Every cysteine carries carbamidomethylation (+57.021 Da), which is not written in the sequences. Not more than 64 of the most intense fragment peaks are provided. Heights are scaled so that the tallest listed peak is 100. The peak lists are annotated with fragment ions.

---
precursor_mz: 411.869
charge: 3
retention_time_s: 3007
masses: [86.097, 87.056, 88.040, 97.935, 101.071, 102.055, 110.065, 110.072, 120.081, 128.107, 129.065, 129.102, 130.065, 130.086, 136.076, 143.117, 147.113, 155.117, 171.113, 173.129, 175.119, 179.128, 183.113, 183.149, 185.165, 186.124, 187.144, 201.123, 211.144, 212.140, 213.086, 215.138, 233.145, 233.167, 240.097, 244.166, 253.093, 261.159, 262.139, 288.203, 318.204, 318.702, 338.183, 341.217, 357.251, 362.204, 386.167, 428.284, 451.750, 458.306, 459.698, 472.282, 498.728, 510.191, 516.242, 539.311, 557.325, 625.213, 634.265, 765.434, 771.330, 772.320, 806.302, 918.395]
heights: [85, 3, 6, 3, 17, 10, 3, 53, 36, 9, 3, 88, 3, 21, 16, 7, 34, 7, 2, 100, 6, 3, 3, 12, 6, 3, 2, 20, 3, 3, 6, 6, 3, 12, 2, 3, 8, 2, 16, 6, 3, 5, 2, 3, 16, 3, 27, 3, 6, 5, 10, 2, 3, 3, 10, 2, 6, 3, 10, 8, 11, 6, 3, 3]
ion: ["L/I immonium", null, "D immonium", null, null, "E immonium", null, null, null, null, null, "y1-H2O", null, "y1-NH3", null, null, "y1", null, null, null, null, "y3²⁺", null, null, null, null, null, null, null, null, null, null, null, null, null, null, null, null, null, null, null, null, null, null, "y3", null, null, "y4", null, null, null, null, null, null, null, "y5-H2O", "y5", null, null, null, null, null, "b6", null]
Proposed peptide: KWCSDEAPIK
Confidence in the match: 60%
Not ruled out: something unlisted - 40%
Observed mass: 1232.585 Da

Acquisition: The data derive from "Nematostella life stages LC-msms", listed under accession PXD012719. The sample material stems from Nematostella vectensis. Protease for the digest: trypsin. Instrument = Q Exactive; fragmentation = HCD.